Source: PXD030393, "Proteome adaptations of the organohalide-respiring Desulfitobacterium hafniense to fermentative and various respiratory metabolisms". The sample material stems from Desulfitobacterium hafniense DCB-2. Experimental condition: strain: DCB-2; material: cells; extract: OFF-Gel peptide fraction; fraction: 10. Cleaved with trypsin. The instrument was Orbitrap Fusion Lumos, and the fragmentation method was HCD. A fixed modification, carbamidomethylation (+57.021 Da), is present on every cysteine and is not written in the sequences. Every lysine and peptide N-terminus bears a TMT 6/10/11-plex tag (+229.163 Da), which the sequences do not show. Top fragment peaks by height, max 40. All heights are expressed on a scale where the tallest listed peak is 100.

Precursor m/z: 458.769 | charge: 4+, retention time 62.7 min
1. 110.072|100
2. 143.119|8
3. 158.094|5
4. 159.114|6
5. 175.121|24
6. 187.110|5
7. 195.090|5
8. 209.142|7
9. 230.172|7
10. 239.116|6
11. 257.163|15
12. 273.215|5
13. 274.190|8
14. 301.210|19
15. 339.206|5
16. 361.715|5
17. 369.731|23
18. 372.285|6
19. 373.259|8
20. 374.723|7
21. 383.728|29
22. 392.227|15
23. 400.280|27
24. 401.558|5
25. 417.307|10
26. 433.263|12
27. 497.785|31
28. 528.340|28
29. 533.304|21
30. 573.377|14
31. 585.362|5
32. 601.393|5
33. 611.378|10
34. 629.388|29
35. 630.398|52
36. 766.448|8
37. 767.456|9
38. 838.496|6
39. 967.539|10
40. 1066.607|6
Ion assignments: 110.072 imm H, 158.094 y1-NH3, 159.114 int. SV-CO, 175.121 y1, 187.110 int. SV, 195.090 int. HG, 230.172 whole tag, 239.116 int. TH, 257.163 y2-NH3, 273.215 a1, 274.190 y2, 301.210 b1, 372.285 a2, 373.259 y3, 374.723 b5-H2O 2+, 383.728 b5 2+, 400.280 b2, 401.558 b9 3+, 433.263 b6 2+, 497.785 b7 2+, 528.340 b3, 533.304 b8 2+, 573.377 y5, 601.393 a4, 611.378 b4-H2O, 629.388 b4, 630.398 y6, 766.448 b5, 767.456 y7, 838.496 y8, 967.539 y9, 1066.607 y10
Shortlist:
1. AVQTHVEAHGLSVVR | 0.99
Modifications: only the fixed ones | Chemical formula: C77[13C]4H135N24[15N]O23 | Explained intensity: 87% | Cleavages seen: 13 of 14 | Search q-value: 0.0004 | Protein: Methionine aminopeptidase (map, B8G1Y8) | Protein positions: 149-163 | Specificity: one end was not made by the enzyme | Order taken from the database: L11-S12